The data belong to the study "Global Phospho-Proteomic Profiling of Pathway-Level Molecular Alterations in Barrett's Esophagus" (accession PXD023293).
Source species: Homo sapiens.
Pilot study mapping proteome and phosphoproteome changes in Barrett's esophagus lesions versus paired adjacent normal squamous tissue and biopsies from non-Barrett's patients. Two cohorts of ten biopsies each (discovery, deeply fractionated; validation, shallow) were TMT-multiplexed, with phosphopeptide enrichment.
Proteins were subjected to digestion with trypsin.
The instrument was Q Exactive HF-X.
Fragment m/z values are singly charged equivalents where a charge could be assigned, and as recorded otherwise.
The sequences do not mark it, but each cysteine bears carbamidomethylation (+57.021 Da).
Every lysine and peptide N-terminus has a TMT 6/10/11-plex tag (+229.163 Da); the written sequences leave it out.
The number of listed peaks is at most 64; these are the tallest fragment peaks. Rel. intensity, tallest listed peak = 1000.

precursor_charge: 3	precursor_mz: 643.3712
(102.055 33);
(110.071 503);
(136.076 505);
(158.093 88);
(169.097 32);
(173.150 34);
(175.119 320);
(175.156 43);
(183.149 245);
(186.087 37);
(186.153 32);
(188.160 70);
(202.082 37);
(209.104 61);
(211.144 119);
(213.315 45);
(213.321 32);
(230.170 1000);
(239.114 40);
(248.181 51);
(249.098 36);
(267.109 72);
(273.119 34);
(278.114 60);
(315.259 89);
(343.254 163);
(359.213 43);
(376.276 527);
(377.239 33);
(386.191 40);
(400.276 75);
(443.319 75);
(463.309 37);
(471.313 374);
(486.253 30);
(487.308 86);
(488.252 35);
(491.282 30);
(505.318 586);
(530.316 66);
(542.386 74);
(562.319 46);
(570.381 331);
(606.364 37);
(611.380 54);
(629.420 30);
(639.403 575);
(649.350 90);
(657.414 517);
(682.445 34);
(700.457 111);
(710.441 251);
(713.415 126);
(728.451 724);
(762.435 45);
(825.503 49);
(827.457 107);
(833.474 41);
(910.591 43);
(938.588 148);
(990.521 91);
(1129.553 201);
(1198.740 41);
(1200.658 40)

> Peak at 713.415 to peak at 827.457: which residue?
A residue mass of 114.043, that of asparagine (N), matches the observed gap of 114.042.

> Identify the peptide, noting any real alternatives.
IGAVSAPIYNAHEK
Estimated confidence: 99%
Next best: n/a

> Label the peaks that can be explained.
102.055,imm(E)
110.071,imm(H)
136.076,imm(Y)
158.093,NA-CO internal
169.097,AP internal
183.149,PI-CO internal
186.087,NA internal
209.104,AH internal
211.144,PI internal
230.170,cleaved tag
239.114,HE-CO internal
249.098,HE-H2O internal
267.109,HE internal
278.114,YN internal
315.259,a1
343.254,b1
376.276,y1
400.276,b2
443.319,a3
471.313,b3
487.308,y2-H2O
488.252,PIYN internal
505.318,y2
542.386,a4
570.381,b4
629.420,a5
639.403,b5-H2O
657.414,b5
700.457,a6
710.441,b6-H2O
713.415,y4
728.451,b6
825.503,b7
827.457,y5
910.591,a8
938.588,b8
990.521,y6
1200.658,y8

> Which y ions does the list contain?
y1, y2, y4, y5, y6 and y8.

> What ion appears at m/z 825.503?
Identity of m/z 825.503: b7 - the first 7 residues (IGAVSAP), charge 1+.